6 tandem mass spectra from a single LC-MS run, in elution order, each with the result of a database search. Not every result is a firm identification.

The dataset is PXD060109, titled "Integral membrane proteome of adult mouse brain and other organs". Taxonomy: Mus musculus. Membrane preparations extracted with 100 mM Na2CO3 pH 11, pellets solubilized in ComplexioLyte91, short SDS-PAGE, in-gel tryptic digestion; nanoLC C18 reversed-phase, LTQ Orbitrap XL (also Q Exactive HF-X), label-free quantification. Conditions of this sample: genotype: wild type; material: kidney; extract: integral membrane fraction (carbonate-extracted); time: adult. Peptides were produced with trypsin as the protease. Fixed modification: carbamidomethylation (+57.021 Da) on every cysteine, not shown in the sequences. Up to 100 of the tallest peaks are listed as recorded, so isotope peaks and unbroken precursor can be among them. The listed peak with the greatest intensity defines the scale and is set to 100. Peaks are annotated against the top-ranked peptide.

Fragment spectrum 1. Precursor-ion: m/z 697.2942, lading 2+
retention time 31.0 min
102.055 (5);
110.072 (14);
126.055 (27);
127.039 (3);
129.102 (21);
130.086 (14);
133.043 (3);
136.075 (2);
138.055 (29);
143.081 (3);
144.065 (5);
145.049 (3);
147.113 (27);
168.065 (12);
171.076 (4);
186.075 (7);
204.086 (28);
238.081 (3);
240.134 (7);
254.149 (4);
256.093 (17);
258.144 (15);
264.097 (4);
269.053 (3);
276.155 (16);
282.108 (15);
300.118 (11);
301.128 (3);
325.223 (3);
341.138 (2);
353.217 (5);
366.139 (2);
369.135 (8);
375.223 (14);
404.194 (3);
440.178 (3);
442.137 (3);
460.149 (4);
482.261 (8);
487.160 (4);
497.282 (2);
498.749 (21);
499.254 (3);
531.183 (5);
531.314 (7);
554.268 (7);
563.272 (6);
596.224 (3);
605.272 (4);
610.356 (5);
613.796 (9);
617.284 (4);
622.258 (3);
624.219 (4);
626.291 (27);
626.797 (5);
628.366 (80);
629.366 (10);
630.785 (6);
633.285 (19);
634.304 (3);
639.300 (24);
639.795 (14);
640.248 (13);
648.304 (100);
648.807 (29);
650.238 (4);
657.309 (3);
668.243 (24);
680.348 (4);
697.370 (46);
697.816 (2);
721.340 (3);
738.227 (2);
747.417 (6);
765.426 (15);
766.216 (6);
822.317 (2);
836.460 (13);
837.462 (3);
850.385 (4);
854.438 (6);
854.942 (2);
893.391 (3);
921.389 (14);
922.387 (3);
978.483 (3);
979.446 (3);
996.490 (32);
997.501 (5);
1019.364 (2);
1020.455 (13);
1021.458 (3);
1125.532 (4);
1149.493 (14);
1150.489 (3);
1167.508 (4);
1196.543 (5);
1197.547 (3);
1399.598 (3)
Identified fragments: [(147.113, "y1 +K"), (276.155, "y2 +E"), (375.223, "y3 +V"), (531.314, "y5 +GV"), (628.366, "y6 +P"), (765.426, "y7 +H"), (836.460, "y8 +A"), (996.490, "y9 +C"), (498.749, "y9(2+)"), (1125.532, "y10 +E"), (563.272, "y10(2+)"), (613.796, "y11(2+) +T"), (269.053, "b2 +S[+79.9663]T"), (766.216, "b6"), (1019.364, "b9 +PGV"), (129.102, "y1-18"), (130.086, "y1-17"), (258.144, "y2-18"), (610.356, "y6-18"), (747.417, "y7-18"), (978.483, "y9-18"), (554.268, "y10-18(2+)"), (171.076, "b2-98"), (300.118, "b3-98"), (460.149, "b4-98"), (531.183, "b5-98"), (668.243, "b6-98"), (822.317, "b8-98"), (921.389, "b9-98"), (1020.455, "b10-98"), (1149.493, "b11-98"), (738.227, "a6"), (648.304, "prec-98(2+)"), (254.149, "internal-PGV"), (353.217, "internal-PGVV"), (369.135, "internal-CAH"), (482.261, "internal-PGVVE"), (102.055, "imm. E"), (110.072, "imm. H"), (133.043, "imm. C(cam)"), (499.254, "y9(2+)+i"), (629.366, "y6+i"), (648.807, "prec-98(2+)+i"), (837.462, "y8+i"), (922.387, "b9-98+i"), (997.501, "y9+i"), (1021.458, "b10-98+i"), (1150.489, "b11-98+i")]
Sequence: S[+79.9663]TECAHPGVVEK
Chance of being right: 80%
Also possible: ST[+79.9663]ECAHPGVVEK, probability 15%
Protein match: Sodium- and chloride-dependent transporter XTRP3B (Slc6a20b, O88575)
Position in protein: 35-46
Measured neutral mass: 1392.574 Da

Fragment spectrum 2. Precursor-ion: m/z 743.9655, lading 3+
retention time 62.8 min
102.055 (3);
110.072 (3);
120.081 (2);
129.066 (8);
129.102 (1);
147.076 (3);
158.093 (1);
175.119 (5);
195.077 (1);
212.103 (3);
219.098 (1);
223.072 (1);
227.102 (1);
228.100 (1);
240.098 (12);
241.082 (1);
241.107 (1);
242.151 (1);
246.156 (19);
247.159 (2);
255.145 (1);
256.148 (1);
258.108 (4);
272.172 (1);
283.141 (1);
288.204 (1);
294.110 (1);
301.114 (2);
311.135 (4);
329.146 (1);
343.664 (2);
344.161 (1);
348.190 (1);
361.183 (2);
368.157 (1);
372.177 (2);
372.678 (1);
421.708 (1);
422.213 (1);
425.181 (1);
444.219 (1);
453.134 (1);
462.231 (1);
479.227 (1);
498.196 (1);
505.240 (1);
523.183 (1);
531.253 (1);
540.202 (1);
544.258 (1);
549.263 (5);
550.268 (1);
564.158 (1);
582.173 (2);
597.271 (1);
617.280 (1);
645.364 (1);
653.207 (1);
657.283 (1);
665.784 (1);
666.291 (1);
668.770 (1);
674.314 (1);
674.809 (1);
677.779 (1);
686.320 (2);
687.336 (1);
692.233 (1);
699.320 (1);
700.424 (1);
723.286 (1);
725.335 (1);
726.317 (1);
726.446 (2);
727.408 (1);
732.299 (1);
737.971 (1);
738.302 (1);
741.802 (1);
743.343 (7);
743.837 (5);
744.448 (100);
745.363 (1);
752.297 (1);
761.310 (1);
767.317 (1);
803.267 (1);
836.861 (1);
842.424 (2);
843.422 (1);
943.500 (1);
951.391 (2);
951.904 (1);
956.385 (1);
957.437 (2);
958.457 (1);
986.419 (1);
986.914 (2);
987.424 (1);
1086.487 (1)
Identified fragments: [(175.119, "y1 +R"), (246.156, "y2 +A"), (361.183, "y3 +D"), (462.231, "y4 +T"), (549.263, "y5 +S"), (686.320, "y6 +H"), (343.664, "y6(2+)"), (372.177, "y7(2+) +G"), (842.424, "y8 +V"), (421.708, "y8(2+)"), (957.437, "y9 +D"), (479.227, "y9(2+)"), (1086.487, "y10 +E"), (617.280, "y11(2+) +F"), (951.391, "y18(2+)"), (258.108, "b2 +EQ"), (329.146, "b3 +A"), (582.173, "b6 +GGD[+23.9581]"), (653.207, "b7 +A"), (158.093, "y1-17"), (444.219, "y4-18"), (531.253, "y5-18"), (725.335, "y7-18"), (726.317, "y7-17"), (665.784, "y12-17(2+)"), (240.098, "b2-18"), (241.082, "b2-17"), (311.135, "b3-18"), (368.157, "b4-18"), (425.181, "b5-18"), (564.158, "b6-18"), (102.055, "a1"), (737.971, "prec-18(3+)"), (129.066, "internal-AG"), (110.072, "imm. H"), (120.081, "imm. F"), (247.159, "y2+i"), (372.678, "y7(2+)+i"), (422.213, "y8(2+)+i"), (550.268, "y5+i"), (666.291, "y12-17(2+)+i"), (738.302, "prec-18(3+)+i"), (843.422, "y8+i")]
Sequence: EQAGGDATENFEDVGHSTDAR, carrying an aluminium ion in place of three protons (+23.958 Da) at an undetermined site
Chance of being right: 90%
Protein match: Cytochrome b5 (Cyb5a, P56395)
Position in protein: 53-73
Measured neutral mass: 2228.875 Da

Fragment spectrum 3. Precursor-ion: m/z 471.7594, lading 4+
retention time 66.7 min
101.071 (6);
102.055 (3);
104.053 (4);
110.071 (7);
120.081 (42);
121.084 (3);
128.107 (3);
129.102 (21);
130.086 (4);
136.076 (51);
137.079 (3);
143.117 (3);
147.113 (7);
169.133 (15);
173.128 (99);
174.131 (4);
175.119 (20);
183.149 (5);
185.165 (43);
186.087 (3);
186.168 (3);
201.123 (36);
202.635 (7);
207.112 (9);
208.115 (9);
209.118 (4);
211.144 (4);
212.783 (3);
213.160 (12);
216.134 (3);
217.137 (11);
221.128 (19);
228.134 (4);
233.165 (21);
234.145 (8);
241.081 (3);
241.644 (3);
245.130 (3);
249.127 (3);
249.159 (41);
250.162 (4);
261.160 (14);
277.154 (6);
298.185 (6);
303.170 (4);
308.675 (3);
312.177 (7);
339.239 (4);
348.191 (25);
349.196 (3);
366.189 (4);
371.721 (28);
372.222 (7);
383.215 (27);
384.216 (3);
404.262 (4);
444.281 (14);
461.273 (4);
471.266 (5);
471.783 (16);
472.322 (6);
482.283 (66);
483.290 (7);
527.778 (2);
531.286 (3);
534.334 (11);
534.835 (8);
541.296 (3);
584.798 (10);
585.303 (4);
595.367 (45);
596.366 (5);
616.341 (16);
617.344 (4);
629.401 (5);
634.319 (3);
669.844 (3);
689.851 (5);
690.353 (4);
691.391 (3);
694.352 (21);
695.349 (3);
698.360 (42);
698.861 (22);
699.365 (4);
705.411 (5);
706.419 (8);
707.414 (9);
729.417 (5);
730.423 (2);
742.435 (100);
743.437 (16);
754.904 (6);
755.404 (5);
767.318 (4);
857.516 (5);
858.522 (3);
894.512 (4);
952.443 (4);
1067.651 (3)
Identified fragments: [(147.113, "y1 +K"), (234.145, "y2 +S"), (444.281, "y4 +PL"), (629.401, "y6 +GK"), (894.512, "y8 +HQ"), (527.778, "y9(2+) +C"), (584.798, "y10(2+) +N"), (669.844, "y12(2+) +GI"), (698.360, "y13(2+) +G"), (754.904, "y14(2+) +I"), (213.160, "b2 +VI"), (129.102, "y1-18"), (130.086, "y1-17"), (216.134, "y2-18"), (689.851, "y13-17(2+)"), (185.165, "a2"), (228.134, "internal-IGG"), (339.239, "internal-KPL"), (101.071, "imm. Q"), (110.071, "imm. H"), (136.076, "imm. Y"), (137.079, "imm. Y+i"), (186.168, "a2+i"), (585.303, "y10(2+)+i"), (690.353, "y13-17(2+)+i"), (698.861, "y13(2+)+i"), (699.365, "y13(2+)+2i"), (755.404, "y14(2+)+i")]
Sequence: VIYIGGINCHQGKPLSK
Chance of being right: 99%
Mods: only the fixed ones
Molecular formula: C84H138N24O23S
Protein match: UDP-glucuronosyltransferase 1A7 (Ugt1a7, Q6ZQM8)
Position in protein: 270-286
Measured neutral mass: 1883.008 Da
Termini: one end was not made by the enzyme

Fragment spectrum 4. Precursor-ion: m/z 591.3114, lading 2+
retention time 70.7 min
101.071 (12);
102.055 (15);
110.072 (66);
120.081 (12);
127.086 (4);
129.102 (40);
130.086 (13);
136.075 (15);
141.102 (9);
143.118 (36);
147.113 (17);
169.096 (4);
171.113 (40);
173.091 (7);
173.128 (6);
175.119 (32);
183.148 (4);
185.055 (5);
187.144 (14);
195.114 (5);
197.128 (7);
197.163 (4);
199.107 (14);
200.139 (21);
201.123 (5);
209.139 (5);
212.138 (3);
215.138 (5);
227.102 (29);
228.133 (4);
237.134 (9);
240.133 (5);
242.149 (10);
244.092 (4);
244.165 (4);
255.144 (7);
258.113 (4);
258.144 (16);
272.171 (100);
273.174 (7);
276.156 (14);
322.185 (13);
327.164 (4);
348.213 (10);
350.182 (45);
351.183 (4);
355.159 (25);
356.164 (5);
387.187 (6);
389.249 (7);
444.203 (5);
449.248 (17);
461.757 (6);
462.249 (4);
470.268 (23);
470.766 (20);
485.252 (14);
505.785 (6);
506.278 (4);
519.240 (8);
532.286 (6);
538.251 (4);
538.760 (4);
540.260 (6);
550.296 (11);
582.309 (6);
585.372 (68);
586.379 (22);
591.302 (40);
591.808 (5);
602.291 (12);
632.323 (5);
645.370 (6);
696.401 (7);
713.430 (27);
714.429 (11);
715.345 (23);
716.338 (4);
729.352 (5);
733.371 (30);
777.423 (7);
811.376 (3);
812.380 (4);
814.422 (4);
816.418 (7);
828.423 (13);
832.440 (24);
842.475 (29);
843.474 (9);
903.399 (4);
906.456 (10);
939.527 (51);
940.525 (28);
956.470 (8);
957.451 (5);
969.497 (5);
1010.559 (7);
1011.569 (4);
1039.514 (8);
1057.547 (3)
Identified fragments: [(147.113, "y1 +K"), (276.156, "y2 +E"), (519.240, "y4 +NE"), (632.323, "y5 +L"), (733.371, "y6 +T"), (832.440, "y7 +V"), (969.497, "y8 +H"), (485.252, "y8(2+)"), (350.182, "b3 +[+27.9949]-IAH"), (449.248, "b4 +V"), (550.296, "b5 +T"), (777.423, "b7 +LN"), (906.456, "b8 +E"), (129.102, "y1-18"), (130.086, "y1-17"), (258.144, "y2-18"), (387.187, "y3-18"), (716.338, "y6-17"), (814.422, "y7-18"), (195.114, "b2-18"), (532.286, "b5-18"), (645.370, "b6-18"), (322.185, "a3"), (582.309, "prec-18(2+)"), (102.055, "imm. E"), (110.072, "imm. H"), (351.183, "b3+i")]
Sequence: [+27.9949]-IAHVTLNEEK
Chance of being right: 85%
Mods: formylation on the N-terminus
Molecular formula: C51H84N14O18
Protein match: Meprin A subunit alpha (Mep1a, P28825)
Position in protein: 389-398
Measured neutral mass: 1180.608 Da

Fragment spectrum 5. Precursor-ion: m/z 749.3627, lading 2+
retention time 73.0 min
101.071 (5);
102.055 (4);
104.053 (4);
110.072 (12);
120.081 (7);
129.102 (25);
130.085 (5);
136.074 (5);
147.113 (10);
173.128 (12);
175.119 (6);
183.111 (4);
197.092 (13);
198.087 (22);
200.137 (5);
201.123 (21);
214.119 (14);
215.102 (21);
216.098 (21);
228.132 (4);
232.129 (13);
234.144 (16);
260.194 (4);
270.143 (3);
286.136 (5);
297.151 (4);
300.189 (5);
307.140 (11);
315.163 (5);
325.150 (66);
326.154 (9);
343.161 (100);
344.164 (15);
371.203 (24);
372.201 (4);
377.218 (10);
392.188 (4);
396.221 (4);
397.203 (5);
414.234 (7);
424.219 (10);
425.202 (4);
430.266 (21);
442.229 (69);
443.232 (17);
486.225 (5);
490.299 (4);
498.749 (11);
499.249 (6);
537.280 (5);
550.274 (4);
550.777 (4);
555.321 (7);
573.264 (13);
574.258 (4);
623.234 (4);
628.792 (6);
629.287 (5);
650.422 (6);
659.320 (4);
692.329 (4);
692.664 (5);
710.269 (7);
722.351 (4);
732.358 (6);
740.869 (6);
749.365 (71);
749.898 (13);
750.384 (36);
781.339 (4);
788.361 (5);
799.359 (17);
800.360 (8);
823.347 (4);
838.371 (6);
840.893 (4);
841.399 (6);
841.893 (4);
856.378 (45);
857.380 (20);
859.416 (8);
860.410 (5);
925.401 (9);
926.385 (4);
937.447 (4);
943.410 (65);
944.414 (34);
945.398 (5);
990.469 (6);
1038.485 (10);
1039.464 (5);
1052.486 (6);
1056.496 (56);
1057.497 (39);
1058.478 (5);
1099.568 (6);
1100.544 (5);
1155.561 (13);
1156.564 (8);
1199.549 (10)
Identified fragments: [(147.113, "y1 +K"), (234.144, "y2 +S"), (371.203, "y3 +H"), (486.225, "y4 +D"), (573.264, "y5 +S"), (799.359, "y7 +PE"), (856.378, "y8 +G"), (943.410, "y9 +S"), (1056.496, "y10 +L"), (1155.561, "y11 +V"), (215.102, "b2 +[+27.9949]-VS"), (343.161, "b3 +Q"), (442.229, "b4 +V"), (129.102, "y1-18"), (130.085, "y1-17"), (781.339, "y7-18"), (838.371, "y8-18"), (925.401, "y9-18"), (926.385, "y9-17"), (1038.485, "y10-18"), (1039.464, "y10-17"), (197.092, "b2-18"), (325.150, "b3-18"), (424.219, "b4-18"), (425.202, "b4-17"), (315.163, "a3"), (414.234, "a4"), (749.365, "prec(2+)"), (173.128, "internal-LS-28"), (183.111, "internal-LS-18"), (198.087, "internal-SQ-18"), (201.123, "internal-LS"), (216.098, "internal-SQ"), (228.132, "internal-QV"), (300.189, "internal-VLS"), (101.071, "imm. Q"), (102.055, "imm. E"), (110.072, "imm. H"), (326.154, "b3-18+i"), (344.164, "b3+i"), (443.232, "b4+i"), (800.360, "y7+i"), (857.380, "y8+i"), (944.414, "y9+i"), (1057.497, "y10+i"), (1156.564, "y11+i")]
Sequence: [+27.9949]-VSQVLSGPESDHSK
Chance of being right: 85%
Mods: formylation on the N-terminus
Molecular formula: C62H100N18O25
Protein match: Meprin A subunit beta (Mep1b, Q61847)
Position in protein: 289-302
Measured neutral mass: 1496.711 Da

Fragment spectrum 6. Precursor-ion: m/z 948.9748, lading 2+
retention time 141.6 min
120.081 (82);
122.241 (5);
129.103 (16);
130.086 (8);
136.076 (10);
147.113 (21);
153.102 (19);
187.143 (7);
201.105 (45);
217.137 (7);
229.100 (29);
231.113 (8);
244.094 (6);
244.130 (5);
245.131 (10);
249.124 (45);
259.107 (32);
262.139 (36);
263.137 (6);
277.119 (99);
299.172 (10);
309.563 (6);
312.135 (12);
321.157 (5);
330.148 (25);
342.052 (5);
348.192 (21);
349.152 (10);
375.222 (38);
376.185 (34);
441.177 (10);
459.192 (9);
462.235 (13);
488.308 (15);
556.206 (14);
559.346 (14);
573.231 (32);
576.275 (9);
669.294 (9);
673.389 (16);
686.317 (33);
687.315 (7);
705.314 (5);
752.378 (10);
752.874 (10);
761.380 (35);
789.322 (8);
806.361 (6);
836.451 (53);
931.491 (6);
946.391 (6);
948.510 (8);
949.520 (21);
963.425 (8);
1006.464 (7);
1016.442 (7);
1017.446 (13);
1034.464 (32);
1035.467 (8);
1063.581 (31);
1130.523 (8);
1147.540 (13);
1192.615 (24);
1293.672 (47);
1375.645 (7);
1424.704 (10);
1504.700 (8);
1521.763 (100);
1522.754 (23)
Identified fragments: [(147.113, "y1 +K"), (262.139, "y2 +D"), (375.222, "y3 +I"), (488.308, "y4 +I"), (559.346, "y5 +A"), (673.389, "y6 +N"), (836.451, "y7 +Y"), (1063.581, "y9 +NI"), (1192.615, "y10 +E"), (1293.672, "y11 +T"), (1424.704, "y12 +M"), (1521.763, "y13 +P"), (761.380, "y13(2+)"), (277.119, "b2 +[+27.9949]-TF"), (376.185, "b3 +V"), (705.314, "b6 +PMT"), (129.103, "y1-18"), (130.086, "y1-17"), (244.130, "y2-18"), (752.378, "y13-18(2+)"), (752.874, "y13-17(2+)"), (259.107, "b2-18"), (1504.700, "b13-18"), (249.124, "a2"), (348.192, "a3"), (201.105, "internal-PM-28"), (229.100, "internal-PM"), (244.094, "internal-EN"), (299.172, "internal-NAI"), (312.135, "internal-PMT-18"), (330.148, "internal-PMT"), (349.152, "internal-YNA"), (459.192, "internal-PMTE"), (462.235, "internal-IYNA"), (573.231, "internal-PMTEN"), (686.317, "internal-PMTENI"), (120.081, "imm. F"), (136.076, "imm. Y"), (687.315, "internal-PMTENI+i"), (1522.754, "y13+i")]
Sequence: [+27.9949]-TFVPMTENIYNAIIDK
Chance of being right: 75%
Also possible: T[+27.9949]FVPMTENIYNAIIDK, probability 5%
Protein match: Long-chain fatty acid transport protein 2 (Slc27a2, O35488)
Position in protein: 601-616
Measured neutral mass: 1895.935 Da